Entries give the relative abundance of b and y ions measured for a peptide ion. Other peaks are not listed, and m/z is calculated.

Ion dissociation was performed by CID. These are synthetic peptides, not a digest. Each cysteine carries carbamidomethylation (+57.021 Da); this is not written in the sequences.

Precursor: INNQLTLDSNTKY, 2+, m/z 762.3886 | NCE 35
228.134  5.0% (b2)
310.176  10.0% (y2)
342.177  5.0% (b3)
411.224  8.0% (y3)
470.236  24.0% (b4)
471.232  5.0% (y8^2)
525.267  11.0% (y4)
527.774  9.0% (y9^2)
583.320  44.0% (b5)
591.804  1.0% (y10^2)
612.299  41.0% (y5)
648.825  31.0% (y11^2)
671.852  4.0% (b12^2)
684.367  21.0% (b6)
705.847  18.0% (y12^2)
727.326  82.0% (y6)
797.452  25.0% (b7)
840.410  42.0% (y7)
912.479  26.0% (b8)
941.457  100.0% (y8)
999.511  6.0% (b9)
1054.542  50.0% (y9)
1113.553  8.0% (b10)
1182.600  13.0% (y10)
1214.601  27.0% (b11)
1296.643  30.0% (y11)
1342.696  2.0% (b12)
1410.686  3.0% (y12)

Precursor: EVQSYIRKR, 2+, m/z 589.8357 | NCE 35
175.119  26.0% (y1)
229.118  2.0% (b2)
303.214  14.0% (y2)
357.177  2.0% (b3)
368.235  2.0% (y5^2)
411.751  9.0% (y6^2)
444.209  2.0% (b4)
459.315  9.0% (y3)
475.780  19.0% (y7^2)
502.780  3.0% (b8^2)
525.314  100.0% (y8^2)
572.399  98.0% (y4)
720.356  1.0% (b6)
735.462  4.0% (y5)
822.494  7.0% (y6)
876.457  12.0% (b7)
950.553  3.0% (y7)
1004.552  87.0% (b8)

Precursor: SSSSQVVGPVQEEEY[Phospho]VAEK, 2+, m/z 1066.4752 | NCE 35
347.193  1.0% (y3)
446.261  1.0% (y4)
477.194  2.0% (b5)
576.262  5.0% (b6)
675.331  12.0% (b7)
689.291  2.0% (y5)
729.313  2.0% (y12^2)
732.352  4.0% (b8)
778.848  3.0% (y13^2)
818.333  2.0% (y6)
828.382  3.0% (y14^2)
829.405  1.0% (b9)
892.411  5.0% (y15^2)
928.473  3.0% (b10)
935.927  3.0% (y16^2)
979.443  4.0% (y17^2)
1022.959  2.0% (y18^2)
1056.532  11.0% (b11)
1204.477  1.0% (y9)
1303.545  1.0% (y10)
1400.598  23.0% (y11)
1443.660  1.0% (b14)
1457.620  100.0% (y12)
1556.688  28.0% (y13)
1655.756  7.0% (y14)
1686.689  1.0% (b15)
1785.758  3.0% (b16)
1856.795  1.0% (b17)

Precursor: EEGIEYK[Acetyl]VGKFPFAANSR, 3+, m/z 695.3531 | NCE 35
259.092  1.0% (b2)
316.114  3.0% (b3)
333.172  1.0% (y6^2)
376.194  4.0% (y3)
381.698  60.0% (y7^2)
429.198  1.0% (b4)
446.208  2.0% (b7^2)
447.231  10.0% (y4)
455.233  29.0% (y8^2)
518.268  19.0% (y5)
519.280  10.0% (y9^2)
524.253  1.0% (b9^2)
547.791  19.0% (y10^2)
558.241  4.0% (b5)
588.301  8.0% (b10^2)
597.325  17.0% (y11^2)
661.835  20.0% (b11^2)
665.337  22.0% (y6)
682.378  11.0% (y12^2)
710.361  2.0% (b12^2)
721.304  2.0% (b6)
762.389  100.0% (y7)
763.909  47.0% (y13^2)
783.896  2.0% (b13^2)
819.414  5.0% (b14^2)
828.431  44.0% (y14^2)
854.933  3.0% (b15^2)
884.973  4.0% (y15^2)
891.409  3.0% (b7)
909.458  24.0% (y8)
913.483  23.0% (y16^2)
955.470  1.0% (b17^2)
978.005  1.0% (y17^2)
990.478  6.0% (b8)
1047.499  3.0% (b9)
1175.594  4.0% (b10)
1322.663  7.0% (b11)

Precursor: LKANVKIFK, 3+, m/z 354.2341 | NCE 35
147.113  9.1% (y1)
242.186  6.1% (b2)
294.181  6.1% (y2)
313.223  6.1% (b3)
317.718  6.1% (y5^2)
327.719  6.1% (b6^2)
374.739  21.2% (y6^2)
407.265  12.1% (y3)
410.258  100.0% (y7^2)
457.795  6.1% (b8^2)
474.305  36.4% (y8^2)
526.335  6.1% (b5)
535.360  3.0% (y4)

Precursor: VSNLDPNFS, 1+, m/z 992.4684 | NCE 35
464.214  22.0% (y4)
529.262  3.0% (b5)
579.241  7.0% (y5)
692.325  1.0% (y6)
740.357  23.0% (b7)
887.426  100.0% (b8)

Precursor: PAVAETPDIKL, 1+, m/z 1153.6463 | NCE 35
339.203  5.0% (b4)
373.281  12.0% (y3)
468.245  18.0% (b5)
488.308  3.0% (y4)
569.293  57.0% (b6)
585.361  78.0% (y5)
666.346  6.0% (b7)
686.408  51.0% (y6)
781.373  99.0% (b8)
815.451  14.0% (y7)
886.488  28.0% (y8)
894.457  100.0% (b9)
985.556  18.0% (y9)
1022.552  57.0% (b10)
1056.594  4.0% (y10)